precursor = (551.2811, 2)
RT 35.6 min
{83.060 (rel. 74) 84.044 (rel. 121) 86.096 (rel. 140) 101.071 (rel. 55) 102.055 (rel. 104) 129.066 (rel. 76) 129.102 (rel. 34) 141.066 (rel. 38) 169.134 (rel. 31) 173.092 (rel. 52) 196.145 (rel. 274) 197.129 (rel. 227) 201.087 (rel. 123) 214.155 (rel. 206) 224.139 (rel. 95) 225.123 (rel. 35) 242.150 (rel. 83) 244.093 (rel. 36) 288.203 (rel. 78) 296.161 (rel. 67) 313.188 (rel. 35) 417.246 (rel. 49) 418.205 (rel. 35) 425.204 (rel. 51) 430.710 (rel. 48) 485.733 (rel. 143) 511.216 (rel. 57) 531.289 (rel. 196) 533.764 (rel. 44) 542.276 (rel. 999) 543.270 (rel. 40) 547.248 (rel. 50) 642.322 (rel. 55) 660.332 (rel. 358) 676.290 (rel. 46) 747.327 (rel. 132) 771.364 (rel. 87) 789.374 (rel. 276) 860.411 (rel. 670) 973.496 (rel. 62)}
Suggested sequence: QLAEENERL
Est. probability: 99%
PTMs: none; Monoisotopic mass: 1100.5462 Da; Bonds covered: 8 of 8; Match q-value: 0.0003; Source protein: DNA damage-inducible transcript 3 protein (DDIT3, P35638); Residues: 133-141; Organism: Homo sapiens; Precursor neutral mass: 1100.548 Da; Order taken from the database: none
Annotation: 542.276 is precursor-H2O^2+, 860.411 is y7, 660.332 is y5, 789.374 is y6, 214.155 is a2, 531.289 is y4, 485.733 is b8^2+, 86.096 is imm(L/I), 201.087 is internal AE, 84.044 is imm(E-H2O), 102.055 is imm(E), 224.139 is b2-H2O, 771.364 is y6-H2O, 242.150 is b2, 288.203 is y2, 296.161 is b3-NH3, 973.496 is y8, 101.071 is a1, 642.322 is y5-H2O, 173.092 is internal AE-CO, 425.204 is b4-NH3, 417.246 is y3, 430.710 is y7^2+, 244.093 is internal EN, 313.188 is b3, 225.123 is b2-NH3

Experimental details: Source species: Homo sapiens. Proteolytic digestion was not part of the sample preparation. The peptide ions were fragmented by HCD; the mass spectrometer was Orbitrap Fusion.